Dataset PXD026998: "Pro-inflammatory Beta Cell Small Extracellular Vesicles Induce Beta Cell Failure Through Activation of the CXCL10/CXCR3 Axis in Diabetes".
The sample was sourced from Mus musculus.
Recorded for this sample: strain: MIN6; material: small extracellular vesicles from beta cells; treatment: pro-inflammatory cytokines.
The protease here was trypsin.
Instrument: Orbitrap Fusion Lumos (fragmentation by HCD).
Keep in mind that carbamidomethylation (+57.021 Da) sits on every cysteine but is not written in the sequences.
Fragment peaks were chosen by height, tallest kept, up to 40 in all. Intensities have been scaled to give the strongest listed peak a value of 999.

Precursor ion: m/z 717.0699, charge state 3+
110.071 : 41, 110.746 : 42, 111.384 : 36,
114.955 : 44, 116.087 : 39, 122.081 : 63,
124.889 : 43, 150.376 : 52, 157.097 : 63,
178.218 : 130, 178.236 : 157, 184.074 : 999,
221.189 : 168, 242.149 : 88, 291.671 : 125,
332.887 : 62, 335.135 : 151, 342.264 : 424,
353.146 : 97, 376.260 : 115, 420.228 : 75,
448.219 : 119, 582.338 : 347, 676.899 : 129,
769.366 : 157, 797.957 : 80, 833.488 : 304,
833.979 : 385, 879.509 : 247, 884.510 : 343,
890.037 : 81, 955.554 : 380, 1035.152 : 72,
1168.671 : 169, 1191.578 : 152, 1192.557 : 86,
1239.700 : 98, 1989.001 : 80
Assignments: y8 (884.510) | y9 (955.554) | y11 (1168.671) | y12 (1239.700) | y13(2+) (676.899) | y15(2+) (797.957) | y16(2+) (833.488) | y17(2+) (890.037) | b4-18 (353.146) | imm H (110.071)
Best match: EGPSLAELLANVASSILSHIK
Match confidence: 90%
Alternatives: none found
Modifications: none
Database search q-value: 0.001
Source protein: Vacuolar protein sorting-associated protein 51 homolog (Vps51, Q3UVL4)
Residues: 438-458
Taxon: Mus musculus